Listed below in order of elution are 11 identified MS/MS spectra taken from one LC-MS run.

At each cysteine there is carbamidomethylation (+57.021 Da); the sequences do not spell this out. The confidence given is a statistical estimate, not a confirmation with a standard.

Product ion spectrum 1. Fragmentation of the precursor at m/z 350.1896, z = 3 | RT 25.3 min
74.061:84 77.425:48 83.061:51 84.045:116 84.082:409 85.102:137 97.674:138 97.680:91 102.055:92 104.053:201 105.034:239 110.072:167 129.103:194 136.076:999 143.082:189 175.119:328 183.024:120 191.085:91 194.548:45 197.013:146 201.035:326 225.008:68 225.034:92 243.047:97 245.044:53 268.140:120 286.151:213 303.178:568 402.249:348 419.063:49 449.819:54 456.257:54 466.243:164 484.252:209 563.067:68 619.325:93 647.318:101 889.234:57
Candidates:
  ERPTYVQR (0.99)
Ion assignments: imm T = 74.061; imm E-H2O = 84.045; a1+ = 102.055; imm Y = 136.076; y1+ = 175.119; b2-H2O+ = 268.140; b2+ = 286.151; y2+ = 303.178; y3+ = 402.249; a4+ = 456.257; b4-H2O+ = 466.243; b4+ = 484.252; a5+ = 619.325; b5+ = 647.318

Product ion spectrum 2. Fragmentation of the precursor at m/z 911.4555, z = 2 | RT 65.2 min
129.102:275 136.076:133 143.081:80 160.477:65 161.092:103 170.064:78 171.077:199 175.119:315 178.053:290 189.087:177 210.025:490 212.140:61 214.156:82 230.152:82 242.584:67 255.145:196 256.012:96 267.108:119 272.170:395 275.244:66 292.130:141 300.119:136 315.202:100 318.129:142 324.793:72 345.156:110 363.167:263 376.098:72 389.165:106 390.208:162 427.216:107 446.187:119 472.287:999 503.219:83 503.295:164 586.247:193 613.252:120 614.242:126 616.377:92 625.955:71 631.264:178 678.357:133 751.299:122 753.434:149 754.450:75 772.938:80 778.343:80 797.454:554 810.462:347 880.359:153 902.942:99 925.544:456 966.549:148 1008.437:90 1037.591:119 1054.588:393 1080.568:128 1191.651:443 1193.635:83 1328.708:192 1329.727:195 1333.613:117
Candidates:
  QYAMHHEKPLDSLPR (0.99)
Ion assignments: imm Y = 136.076; y1+ = 175.119; y2-NH3+ = 255.145; int. HE = 267.108; y2+ = 272.170; b2+ = 292.130; b3-H2O+ = 345.156; b3+ = 363.167; y4+ = 472.287; b5-H2O+ = 613.252; b5-NH3+ = 614.242; b5+ = 631.264; b6-NH3+ = 751.299; y7+ = 797.454; parent-NH3++ = 902.942; y8+ = 925.544; b8-NH3+ = 1008.437; y9+ = 1054.588; y10+ = 1191.651; y11+ = 1328.708; b11-NH3+ = 1333.613

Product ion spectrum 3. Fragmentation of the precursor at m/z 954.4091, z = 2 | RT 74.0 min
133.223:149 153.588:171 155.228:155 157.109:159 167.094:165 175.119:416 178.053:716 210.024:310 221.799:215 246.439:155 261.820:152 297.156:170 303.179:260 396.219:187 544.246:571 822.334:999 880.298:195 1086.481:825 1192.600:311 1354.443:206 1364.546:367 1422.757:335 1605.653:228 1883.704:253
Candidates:
  RQGSDYDHWMEAEQR (0.90)
Ion assignments: y1-H2O+ = 157.109; y1+ = 175.119; y2+ = 303.179; b5+ = 544.246; b7+ = 822.334; y8+ = 1086.481; y10+ = 1364.546; b13+ = 1605.653

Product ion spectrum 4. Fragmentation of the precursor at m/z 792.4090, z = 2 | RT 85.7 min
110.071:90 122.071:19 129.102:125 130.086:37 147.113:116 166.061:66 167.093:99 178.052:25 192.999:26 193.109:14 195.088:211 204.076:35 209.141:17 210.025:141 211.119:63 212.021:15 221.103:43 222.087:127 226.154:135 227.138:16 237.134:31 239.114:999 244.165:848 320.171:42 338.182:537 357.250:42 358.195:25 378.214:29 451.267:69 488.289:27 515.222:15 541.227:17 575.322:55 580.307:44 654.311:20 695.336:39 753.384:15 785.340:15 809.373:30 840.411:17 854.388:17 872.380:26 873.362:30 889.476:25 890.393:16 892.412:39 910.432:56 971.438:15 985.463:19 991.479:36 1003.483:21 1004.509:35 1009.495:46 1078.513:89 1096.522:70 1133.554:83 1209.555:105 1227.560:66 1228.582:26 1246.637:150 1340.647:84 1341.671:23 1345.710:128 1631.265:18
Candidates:
  THVLEDNTVSMIPK (0.99)
Ion assignments: imm H = 110.071; y1-H2O+ = 129.102; y1-NH3+ = 130.086; y1+ = 147.113; int. HV-CO = 209.141; a2+ = 211.119; b2-H2O+ = 221.103; y2-H2O+ = 226.154; y2-NH3+ = 227.138; int. HV = 237.134; b2+ = 239.114; y2+ = 244.165; b3-H2O+ = 320.171; b3+ = 338.182; y3+ = 357.250; b4+ = 451.267; y4+ = 488.289; y5+ = 575.322; b5+ = 580.307; b6+ = 695.336; b7+ = 809.373; y8+ = 889.476; b8-H2O+ = 892.412; b8+ = 910.432; b9-H2O+ = 991.479; y9+ = 1004.509; b9+ = 1009.495; b10-H2O+ = 1078.513; b10+ = 1096.522; y10+ = 1133.554; b11-H2O+ = 1209.555; b11+ = 1227.560; y11+ = 1246.637; b12+ = 1340.647; y12+ = 1345.710

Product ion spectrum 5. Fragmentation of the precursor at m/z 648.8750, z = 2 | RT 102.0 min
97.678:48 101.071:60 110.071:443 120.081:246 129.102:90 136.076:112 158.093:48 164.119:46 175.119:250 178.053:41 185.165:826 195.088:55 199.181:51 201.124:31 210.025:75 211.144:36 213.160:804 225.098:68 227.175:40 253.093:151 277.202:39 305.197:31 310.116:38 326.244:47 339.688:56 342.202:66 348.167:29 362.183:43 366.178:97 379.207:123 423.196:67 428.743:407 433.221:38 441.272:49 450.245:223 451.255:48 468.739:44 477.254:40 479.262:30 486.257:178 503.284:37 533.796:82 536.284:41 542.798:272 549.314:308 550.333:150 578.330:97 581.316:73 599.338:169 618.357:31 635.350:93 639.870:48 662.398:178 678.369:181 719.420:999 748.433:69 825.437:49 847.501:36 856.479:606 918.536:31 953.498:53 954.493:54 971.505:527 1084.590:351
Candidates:
  VLLDHGLVAGFR (0.99)
Ion assignments: imm H = 110.071; imm F = 120.081; y1-NH3+ = 158.093; y1+ = 175.119; a2+ = 185.165; int. HG = 195.088; int. LL-CO = 199.181; b2+ = 213.160; int. DH-CO = 225.098; int. LL = 227.175; int. DH = 253.093; int. DHG = 310.116; b3+ = 326.244; int. LLD = 342.202; y3-NH3+ = 362.183; int. LDH = 366.178; y3+ = 379.207; int. LDHG = 423.196; y8++ = 428.743; y4-NH3+ = 433.221; b4+ = 441.272; y4+ = 450.245; y9-H2O++ = 477.254; int. LLDH = 479.262; y9++ = 486.257; y10-H2O++ = 533.796; y10++ = 542.798; y5+ = 549.314; a5+ = 550.333; b5+ = 578.330; y11++ = 599.338; b6+ = 635.350; parent-H2O++ = 639.870; y6+ = 662.398; y7+ = 719.420; b7+ = 748.433; b8+ = 847.501; y8+ = 856.479; b9+ = 918.536; y9-H2O+ = 953.498; y9-H2O+ isotope = 954.493; y9+ = 971.505; y10+ = 1084.590
Likely co-fragmented peptide: YNKLVYPLQFPPATHR [z=3] - y5+ = 581.316; b5+ = 618.357; y6+ = 678.369; y7+ = 825.437

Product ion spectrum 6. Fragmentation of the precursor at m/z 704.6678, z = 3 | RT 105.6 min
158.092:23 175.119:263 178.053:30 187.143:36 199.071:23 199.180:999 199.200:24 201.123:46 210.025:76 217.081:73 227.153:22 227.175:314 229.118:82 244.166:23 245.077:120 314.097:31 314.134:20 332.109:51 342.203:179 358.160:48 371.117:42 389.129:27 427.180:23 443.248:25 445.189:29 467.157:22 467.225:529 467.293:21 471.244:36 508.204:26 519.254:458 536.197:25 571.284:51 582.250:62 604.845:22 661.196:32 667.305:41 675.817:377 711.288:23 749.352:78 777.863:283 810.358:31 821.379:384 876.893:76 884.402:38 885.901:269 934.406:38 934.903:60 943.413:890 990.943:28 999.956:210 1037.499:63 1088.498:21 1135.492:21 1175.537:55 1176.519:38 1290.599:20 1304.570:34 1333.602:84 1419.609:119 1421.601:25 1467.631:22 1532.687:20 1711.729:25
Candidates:
  ILDESGFPTDARVEDYER (0.99)
Ion assignments: y1-NH3+ = 158.092; y1+ = 175.119; int. ES-H2O = 199.071; a2+ = 199.180; int. LD-CO = 201.123; int. ES = 217.081; b2+ = 227.175; int. LD = 229.118; int. DE = 245.077; int. DES-H2O = 314.097; int. PTD = 314.134; int. DES = 332.109; b3+ = 342.203; int. LDE = 358.160; int. DESG = 389.129; a4+ = 443.248; y3+ = 467.225; b4+ = 471.244; y8++ = 519.254; y4+ = 582.250; y11-NH3++ = 667.305; y11++ = 675.817; y5+ = 711.288; y12++ = 749.352; y13++ = 777.863; y6+ = 810.358; y14++ = 821.379; y15-H2O++ = 876.893; y15++ = 885.901; y16-H2O++ = 934.406; y16-NH3++ = 934.903; y16++ = 943.413; y17-H2O++ = 990.943; y17++ = 999.956; y8+ = 1037.499; y9-NH3+ = 1135.492; y11-NH3+ = 1333.602

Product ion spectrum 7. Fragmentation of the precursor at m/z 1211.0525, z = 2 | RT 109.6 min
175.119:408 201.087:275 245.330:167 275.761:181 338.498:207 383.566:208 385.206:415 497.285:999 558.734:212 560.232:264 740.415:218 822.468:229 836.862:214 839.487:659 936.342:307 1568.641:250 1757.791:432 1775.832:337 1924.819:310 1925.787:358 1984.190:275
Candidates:
  EALAMMPEGFETCDVSRPPQR (0.90)
Ion assignments: y1+ = 175.119; b2+ = 201.087; b4+ = 385.206; y4+ = 497.285; int. PEGFE = 560.232; y6+ = 740.415; y7-NH3+ = 822.468; y7+ = 839.487; y15-NH3+ = 1757.791; b17+ = 1924.819

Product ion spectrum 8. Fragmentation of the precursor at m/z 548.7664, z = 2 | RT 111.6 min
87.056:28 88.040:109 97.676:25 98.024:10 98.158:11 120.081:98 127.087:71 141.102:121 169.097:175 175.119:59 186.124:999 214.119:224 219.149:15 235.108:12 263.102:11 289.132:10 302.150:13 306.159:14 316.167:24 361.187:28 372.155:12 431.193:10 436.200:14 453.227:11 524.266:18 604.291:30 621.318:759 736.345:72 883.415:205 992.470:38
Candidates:
  NVFDPAFMR (0.99)
Ion assignments: a1+ = 87.056; imm D = 88.040; imm F = 120.081; int. PA-CO = 141.102; int. PA = 169.097; y1+ = 175.119; a2+ = 186.124; b2+ = 214.119; int. FD-CO = 235.108; int. FD = 263.102; y2-NH3+ = 289.132; y2+ = 306.159; int. PAF = 316.167; b3+ = 361.187; int. FDPA = 431.193; y3-NH3+ = 436.200; y3+ = 453.227; y4+ = 524.266; y5-NH3+ = 604.291; y5+ = 621.318; y6+ = 736.345; y7+ = 883.415

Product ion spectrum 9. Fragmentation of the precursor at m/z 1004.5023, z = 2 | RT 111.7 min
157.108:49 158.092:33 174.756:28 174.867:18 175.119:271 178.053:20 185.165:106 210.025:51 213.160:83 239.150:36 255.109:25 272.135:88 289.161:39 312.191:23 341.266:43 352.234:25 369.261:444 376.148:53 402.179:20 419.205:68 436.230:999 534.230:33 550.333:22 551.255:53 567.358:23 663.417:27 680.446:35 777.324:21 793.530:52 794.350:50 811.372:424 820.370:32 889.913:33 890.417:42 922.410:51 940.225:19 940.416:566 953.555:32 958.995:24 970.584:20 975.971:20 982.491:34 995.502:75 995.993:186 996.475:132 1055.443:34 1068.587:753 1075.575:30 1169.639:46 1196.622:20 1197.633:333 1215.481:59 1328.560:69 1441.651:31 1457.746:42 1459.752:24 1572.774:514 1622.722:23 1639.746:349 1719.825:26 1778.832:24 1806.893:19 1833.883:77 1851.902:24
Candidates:
  LVRPTLLCDEPYDFNR (0.99)
Ion assignments: y1-H2O+ = 157.108; y1-NH3+ = 158.092; y1+ = 175.119; a2+ = 185.165; b2+ = 213.160; y2-NH3+ = 272.135; y2+ = 289.161; int. PTL = 312.191; a3+ = 341.266; b3-NH3+ = 352.234; b3+ = 369.261; int. PYD = 376.148; y3-NH3+ = 419.205; y3+ = 436.230; y4-NH3+ = 534.230; b5-NH3+ = 550.333; y4+ = 551.255; b5+ = 567.358; b6-NH3+ = 663.417; b6+ = 680.446; b7+ = 793.530; y6-NH3+ = 794.350; y6+ = 811.372; y13++ = 820.370; y14-NH3++ = 889.913; y14-NH3++ isotope = 890.417; y7-H2O+ = 922.410; y7+ = 940.416; b8+ = 953.555; parent-H2O++ = 995.502; parent-NH3++ = 995.993; y8+ = 1055.443; b9+ = 1068.587; a10+ = 1169.639; b10+ = 1197.633; y9+ = 1215.481; y10+ = 1328.560; y11+ = 1441.651; b12+ = 1457.746; b13+ = 1572.774; y13-NH3+ = 1622.722; y13+ = 1639.746; b14+ = 1719.825; y14-NH3+ = 1778.832; b15+ = 1833.883

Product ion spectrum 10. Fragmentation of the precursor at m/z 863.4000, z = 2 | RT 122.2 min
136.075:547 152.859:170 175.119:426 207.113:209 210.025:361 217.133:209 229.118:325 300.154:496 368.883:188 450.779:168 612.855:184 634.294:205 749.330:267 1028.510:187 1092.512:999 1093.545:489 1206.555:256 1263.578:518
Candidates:
  LDAYGNPFVDMQAER (0.99)
Ion assignments: imm Y = 136.075; y1+ = 175.119; b2+ = 229.118; b3+ = 300.154; y6+ = 749.330; b10+ = 1092.512; y10+ = 1206.555; y11+ = 1263.578

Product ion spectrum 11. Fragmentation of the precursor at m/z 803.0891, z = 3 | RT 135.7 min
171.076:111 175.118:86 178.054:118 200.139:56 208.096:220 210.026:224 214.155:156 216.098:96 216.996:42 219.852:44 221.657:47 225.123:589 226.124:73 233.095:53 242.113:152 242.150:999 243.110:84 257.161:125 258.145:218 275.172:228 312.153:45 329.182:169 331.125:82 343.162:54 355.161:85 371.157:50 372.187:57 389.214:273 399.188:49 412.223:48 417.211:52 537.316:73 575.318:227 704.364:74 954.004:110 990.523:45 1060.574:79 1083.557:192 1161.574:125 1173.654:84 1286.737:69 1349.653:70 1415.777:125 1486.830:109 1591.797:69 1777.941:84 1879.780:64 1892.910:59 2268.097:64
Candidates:
  LQSTASTTMAELLSRLESVNQK (0.99)
Ion assignments: a2+ = 214.155; int. QS = 216.098; b2-NH3+ = 225.123; int. TM = 233.095; b2+ = 242.150; int. NQ = 243.110; y2-H2O+ = 257.161; y2-NH3+ = 258.145; y2+ = 275.172; b3-NH3+ = 312.153; b3+ = 329.182; y3-NH3+ = 372.187; y3+ = 389.214; b4-H2O+ = 412.223; y5+ = 575.318; y6+ = 704.364; y17++ = 954.004; y9+ = 1060.574; y20++ = 1083.557; y10+ = 1173.654; y11+ = 1286.737; y12+ = 1415.777; y13+ = 1486.830

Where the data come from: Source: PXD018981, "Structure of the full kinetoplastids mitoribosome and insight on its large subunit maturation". Species listed for the study: Leishmania tarentolae and Trypanosoma cruzi cruzi. Digestion was done with trypsin. Acquisition details: instrument Q Exactive, fragmentation HCD.